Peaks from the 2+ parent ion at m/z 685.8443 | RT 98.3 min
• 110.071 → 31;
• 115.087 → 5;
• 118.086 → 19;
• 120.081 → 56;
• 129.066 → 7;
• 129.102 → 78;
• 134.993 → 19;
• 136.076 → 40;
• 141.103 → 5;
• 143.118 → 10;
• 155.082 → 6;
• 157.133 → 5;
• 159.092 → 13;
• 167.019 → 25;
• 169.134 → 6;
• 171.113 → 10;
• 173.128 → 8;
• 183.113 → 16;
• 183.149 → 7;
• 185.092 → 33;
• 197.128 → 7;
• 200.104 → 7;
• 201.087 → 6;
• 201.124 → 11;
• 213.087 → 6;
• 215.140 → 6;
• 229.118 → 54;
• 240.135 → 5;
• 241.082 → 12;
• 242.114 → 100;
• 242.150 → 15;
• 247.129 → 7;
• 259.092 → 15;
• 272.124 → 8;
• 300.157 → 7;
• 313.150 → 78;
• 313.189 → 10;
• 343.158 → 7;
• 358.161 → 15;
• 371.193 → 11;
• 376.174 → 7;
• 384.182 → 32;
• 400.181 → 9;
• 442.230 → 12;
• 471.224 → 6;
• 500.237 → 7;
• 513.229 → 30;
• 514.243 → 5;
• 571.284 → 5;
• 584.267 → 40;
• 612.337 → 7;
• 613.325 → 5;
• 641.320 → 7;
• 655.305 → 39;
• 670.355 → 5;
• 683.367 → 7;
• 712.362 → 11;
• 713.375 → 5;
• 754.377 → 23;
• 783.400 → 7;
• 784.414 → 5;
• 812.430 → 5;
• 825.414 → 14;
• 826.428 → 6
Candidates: {"(ac)-AAGAAEAAVAAVEEV": "firm"}
Mods: acetylation on the N-terminus
Molecular formula: C58H95N15O23
Monoisotopic mass: 1369.6725 Da
Explained peaks:
y1 118.086
y2 247.129
y3 376.174
b2 185.092
b3 242.114
b4 313.150
b5 384.182
b6 513.229
b7 584.267
b8 655.305
b9 754.377
b10 825.414
y2-18 229.118
y3-18 358.161
AG internal 129.066
AV-28 internal 143.118
AV internal 171.113
AGA internal 200.104
AE internal 201.087
EE-18 internal 241.082
AAV internal 242.150
EE internal 259.092
AAE internal 272.124
AVE internal 300.157
AAVA internal 313.189
EAAV internal 371.193

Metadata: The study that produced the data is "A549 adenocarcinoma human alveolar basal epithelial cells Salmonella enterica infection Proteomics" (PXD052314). The study covers Escherichia coli and Homo sapiens. Recorded for this sample: strain: A549; material: cells. The peptides went into the measurement without being digested by a protease. These are HCD spectra acquired on Orbitrap Exploris 480.